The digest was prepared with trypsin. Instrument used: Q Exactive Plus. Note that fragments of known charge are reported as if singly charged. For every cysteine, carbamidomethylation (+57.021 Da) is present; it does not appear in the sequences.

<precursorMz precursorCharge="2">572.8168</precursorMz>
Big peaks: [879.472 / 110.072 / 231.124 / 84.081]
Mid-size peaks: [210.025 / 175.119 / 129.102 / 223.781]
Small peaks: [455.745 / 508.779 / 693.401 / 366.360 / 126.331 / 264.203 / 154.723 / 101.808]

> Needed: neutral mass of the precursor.
1143.619 Da = 2 × (m/z − 1.00728).

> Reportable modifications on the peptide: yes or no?
None.

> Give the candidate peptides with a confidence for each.
1. KHWELYIR	near certain, 99%

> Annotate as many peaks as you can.
175.119 (y1); 693.401 (y5); 879.472 (y6); 508.779 (y7^2); 84.081 (immonium K-NH3); 110.072 (immonium H)